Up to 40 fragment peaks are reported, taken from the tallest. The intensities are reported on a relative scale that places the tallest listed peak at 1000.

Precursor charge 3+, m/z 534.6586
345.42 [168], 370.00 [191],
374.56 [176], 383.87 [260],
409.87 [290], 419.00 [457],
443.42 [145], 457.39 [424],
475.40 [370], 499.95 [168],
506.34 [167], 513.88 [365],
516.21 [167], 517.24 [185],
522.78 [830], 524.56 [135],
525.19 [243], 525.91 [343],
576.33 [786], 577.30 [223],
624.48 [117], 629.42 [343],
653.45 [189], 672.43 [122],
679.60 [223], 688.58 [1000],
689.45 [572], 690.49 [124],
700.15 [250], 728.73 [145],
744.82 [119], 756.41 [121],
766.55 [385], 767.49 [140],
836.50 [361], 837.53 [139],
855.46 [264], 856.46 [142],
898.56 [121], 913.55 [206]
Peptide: IIKPGGSIFLTTINK (confident)
Theoretical neutral mass: 1600.9552 Da; Mass error: -0.8 ppm; Bonds covered: 7 of 14; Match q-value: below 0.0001; Order not fixed by the main ion series: P4-S7, T11-N14
Interpreted peaks: 576.33 is y5; 689.45 is y6; 345.42 is y6++; 836.50 is y7; 419.00 is y7++; 624.48 is y12++; 688.58 is y13++; 653.45 is b7; 766.55 is b8; 383.87 is b8++; 913.55 is b9; 457.39 is b9++; 513.88 is b10++; 728.73 is b14++; 672.43 is y6-NH3; 679.60 is y13-H2O++; 475.40 is y4 or y8++; 577.30 is y5 isotope; 690.49 is y6 isotope; 767.49 is b8 isotope; 837.53 is y7 isotope

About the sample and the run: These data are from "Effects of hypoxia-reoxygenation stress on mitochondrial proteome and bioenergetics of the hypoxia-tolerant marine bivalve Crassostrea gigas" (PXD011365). The sample was sourced from Magallana gigas. Sample conditions: material: gill mitochondria; extract: phosphoprotein-enriched mitochondrial proteins. Proteolysis was carried out with trypsin. Expect fragment mass errors of up to 0.5 m/z.